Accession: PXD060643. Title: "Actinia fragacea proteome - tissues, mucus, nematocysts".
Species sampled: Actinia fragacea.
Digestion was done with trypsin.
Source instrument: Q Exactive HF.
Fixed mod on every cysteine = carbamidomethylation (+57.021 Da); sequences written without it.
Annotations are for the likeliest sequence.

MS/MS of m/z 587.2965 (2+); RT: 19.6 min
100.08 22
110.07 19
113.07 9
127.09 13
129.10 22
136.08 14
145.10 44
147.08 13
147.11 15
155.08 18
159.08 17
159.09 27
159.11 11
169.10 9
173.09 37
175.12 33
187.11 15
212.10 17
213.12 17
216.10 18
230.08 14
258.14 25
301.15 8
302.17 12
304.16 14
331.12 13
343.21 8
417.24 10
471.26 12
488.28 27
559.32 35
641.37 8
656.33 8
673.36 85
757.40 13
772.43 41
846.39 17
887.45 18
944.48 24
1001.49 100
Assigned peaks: 175.12 -> y1, 304.16 -> y2, 417.24 -> y3, 488.28 -> y4, 559.32 -> y5, 673.36 -> y6, 772.43 -> y7, 887.45 -> y8, 944.48 -> y9, 1001.49 -> y10, 173.09 -> b2, 656.33 -> y6-NH3, 155.08 -> b2-H2O, 212.10 -> b3-H2O, 145.10 -> a2, 159.08 -> internal TG, 216.10 -> internal TGG, 230.08 -> internal GGD, 331.12 -> internal TGGD
Putative peptide: ATGGDVNAAIER
Confidence in the match: 99%
Chemical formula: C47H80N16O19
Theoretical neutral mass: 1172.5786 Da
Error: -0.1 ppm
Explained intensity: 65%
Bond coverage: 10 of 11
From protein: Ubiquilin (LOC116300096, A0A6P8IDY6)
Protein positions: 572-583
Observed mass: 1172.578 Da
Order not shown by the fragments: A1-T2